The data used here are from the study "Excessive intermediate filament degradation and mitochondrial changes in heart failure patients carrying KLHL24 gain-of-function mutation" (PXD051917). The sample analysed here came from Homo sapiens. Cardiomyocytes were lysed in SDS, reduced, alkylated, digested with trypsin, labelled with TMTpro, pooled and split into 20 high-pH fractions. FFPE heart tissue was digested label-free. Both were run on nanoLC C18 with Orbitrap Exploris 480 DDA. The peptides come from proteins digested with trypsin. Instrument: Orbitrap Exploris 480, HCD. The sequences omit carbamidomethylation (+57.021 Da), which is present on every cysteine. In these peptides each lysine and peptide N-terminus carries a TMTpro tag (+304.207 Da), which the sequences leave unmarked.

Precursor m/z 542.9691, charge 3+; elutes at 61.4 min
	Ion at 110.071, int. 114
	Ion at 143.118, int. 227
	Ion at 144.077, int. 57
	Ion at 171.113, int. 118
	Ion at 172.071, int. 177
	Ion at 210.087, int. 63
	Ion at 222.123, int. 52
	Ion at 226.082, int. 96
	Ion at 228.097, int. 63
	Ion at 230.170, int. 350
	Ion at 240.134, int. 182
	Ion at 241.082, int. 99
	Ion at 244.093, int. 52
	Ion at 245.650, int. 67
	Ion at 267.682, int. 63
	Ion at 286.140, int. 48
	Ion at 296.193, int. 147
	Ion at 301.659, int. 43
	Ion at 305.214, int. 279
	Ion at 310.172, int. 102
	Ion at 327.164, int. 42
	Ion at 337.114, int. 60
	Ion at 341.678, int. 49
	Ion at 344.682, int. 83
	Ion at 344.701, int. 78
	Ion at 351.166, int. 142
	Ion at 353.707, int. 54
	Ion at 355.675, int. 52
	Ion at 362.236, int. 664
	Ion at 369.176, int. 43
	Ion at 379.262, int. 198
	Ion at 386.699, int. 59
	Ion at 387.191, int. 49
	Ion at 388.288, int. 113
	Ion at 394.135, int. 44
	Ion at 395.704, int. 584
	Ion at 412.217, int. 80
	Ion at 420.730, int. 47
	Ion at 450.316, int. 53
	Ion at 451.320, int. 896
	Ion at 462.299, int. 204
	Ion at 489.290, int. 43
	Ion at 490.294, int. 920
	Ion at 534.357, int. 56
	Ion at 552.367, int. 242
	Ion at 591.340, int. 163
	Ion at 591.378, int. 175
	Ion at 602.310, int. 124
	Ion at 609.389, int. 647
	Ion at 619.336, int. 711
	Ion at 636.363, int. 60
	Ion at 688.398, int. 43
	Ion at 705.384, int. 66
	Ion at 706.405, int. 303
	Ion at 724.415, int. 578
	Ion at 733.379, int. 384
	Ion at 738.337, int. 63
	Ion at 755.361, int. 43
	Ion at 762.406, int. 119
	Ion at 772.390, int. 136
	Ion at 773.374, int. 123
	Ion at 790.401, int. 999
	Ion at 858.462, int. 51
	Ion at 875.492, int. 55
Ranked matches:
1. GQENGLDGTK (confidence 0.99)
Chemical formula: C56[13C]14H117N15[15N]4O24; Monoisotopic mass: 1625.8870 Da; Mass error: -0.9 ppm; Intensity explained: 73%; Bonds covered: 9 of 9; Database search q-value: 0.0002; Organism: Homo sapiens
Matched peaks:
	Ion at 110.071, int. 114 [none]
	Ion at 143.118, int. 227 [int(GL-CO)]
	Ion at 144.077, int. 57 [int(NG-CO)]
	Ion at 171.113, int. 118 [int(GL)]
	Ion at 172.071, int. 177 [int(NG)]
	Ion at 210.087, int. 63 [none]
	Ion at 222.123, int. 52 [none]
	Ion at 226.082, int. 96 [int(EN-H2O)]
	Ion at 228.097, int. 63 [none]
	Ion at 230.170, int. 350 [none]
	Ion at 240.134, int. 182 [none]
	Ion at 241.082, int. 99 [none]
	Ion at 244.093, int. 52 [int(EN)]
	Ion at 245.650, int. 67 [none]
	Ion at 267.682, int. 63 [y2-H2O(2+)]
	Ion at 286.140, int. 48 [int(GLD)]
	Ion at 296.193, int. 147 [y3-H2O(2+)]
	Ion at 301.659, int. 43 [none]
	Ion at 305.214, int. 279 [whole tag]
	Ion at 310.172, int. 102 [none]
	Ion at 327.164, int. 42 [none]
	Ion at 337.114, int. 60 [none]
	Ion at 341.678, int. 49 [none]
	Ion at 344.682, int. 83 [none]
	Ion at 344.701, int. 78 [none]
	Ion at 351.166, int. 142 [none]
	Ion at 353.707, int. 54 [y4-H2O(2+)]
	Ion at 355.675, int. 52 [none]
	Ion at 362.236, int. 664 [b1]
	Ion at 369.176, int. 43 [none]
	Ion at 379.262, int. 198 [none]
	Ion at 386.699, int. 59 [none]
	Ion at 387.191, int. 49 [none]
	Ion at 388.288, int. 113 [none]
	Ion at 394.135, int. 44 [none]
	Ion at 395.704, int. 584 [none]
	Ion at 412.217, int. 80 [none]
	Ion at 420.730, int. 47 [none]
	Ion at 450.316, int. 53 [none]
	Ion at 451.320, int. 896 [y1]
	Ion at 462.299, int. 204 [a2]
	Ion at 489.290, int. 43 [none]
	Ion at 490.294, int. 920 [b2]
	Ion at 534.357, int. 56 [y2-H2O]
	Ion at 552.367, int. 242 [y2]
	Ion at 591.340, int. 163 [a3]
	Ion at 591.378, int. 175 [y3-H2O]
	Ion at 602.310, int. 124 [b3-NH3]
	Ion at 609.389, int. 647 [y3]
	Ion at 619.336, int. 711 [b3]
	Ion at 636.363, int. 60 [none]
	Ion at 688.398, int. 43 [none]
	Ion at 705.384, int. 66 [a4]
	Ion at 706.405, int. 303 [y4-H2O]
	Ion at 724.415, int. 578 [y4]
	Ion at 733.379, int. 384 [b4]
	Ion at 738.337, int. 63 [none]
	Ion at 755.361, int. 43 [none]
	Ion at 762.406, int. 119 [a5]
	Ion at 772.390, int. 136 [b5-H2O]
	Ion at 773.374, int. 123 [b5-NH3]
	Ion at 790.401, int. 999 [b5]
	Ion at 858.462, int. 51 [none]
	Ion at 875.492, int. 55 [none]